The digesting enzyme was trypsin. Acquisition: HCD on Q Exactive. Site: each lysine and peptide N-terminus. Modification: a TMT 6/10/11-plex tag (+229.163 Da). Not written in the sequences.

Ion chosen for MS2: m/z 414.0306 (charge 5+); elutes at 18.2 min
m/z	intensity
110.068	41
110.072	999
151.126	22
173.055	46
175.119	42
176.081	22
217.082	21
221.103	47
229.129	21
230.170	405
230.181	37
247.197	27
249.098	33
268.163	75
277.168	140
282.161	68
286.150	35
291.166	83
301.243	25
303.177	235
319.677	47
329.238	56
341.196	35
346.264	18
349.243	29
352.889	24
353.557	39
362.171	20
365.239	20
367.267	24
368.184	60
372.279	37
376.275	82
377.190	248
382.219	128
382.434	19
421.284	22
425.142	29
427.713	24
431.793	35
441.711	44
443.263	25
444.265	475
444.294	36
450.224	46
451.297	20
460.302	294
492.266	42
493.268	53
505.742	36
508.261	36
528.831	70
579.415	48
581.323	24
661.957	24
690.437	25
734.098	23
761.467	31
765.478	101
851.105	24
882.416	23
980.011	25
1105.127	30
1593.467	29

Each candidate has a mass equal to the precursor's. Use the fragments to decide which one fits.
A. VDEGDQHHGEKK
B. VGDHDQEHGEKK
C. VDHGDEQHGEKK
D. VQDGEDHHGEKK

C (VDHGDEQHGEKK). How many b and y ions match? 9 for A, 10 for B, 15 for C and 8 for D.

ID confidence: 99%
Assignments: 110.072 [Imm-H]; 173.055 [GD internal]; 230.170 [cleaved tag]; 282.161 [b3-H2O++]; 291.166 [b3++]; 301.243 [a1+]; 319.677 [b4++]; 329.238 [b1+]; 352.889 [y5+++]; 367.267 [y2++]; 368.184 [b5-H2O++]; 376.275 [y1+]; 377.190 [b5++]; 425.142 [DHGD internal]; 431.793 [y3++]; 441.711 [b6++]; 444.265 [b2+]; 451.297 [y4-H2O++]; 460.302 [y4++]; 505.742 [b7++]; 528.831 [y5++]; 581.323 [b3+]; 882.416 [b6+]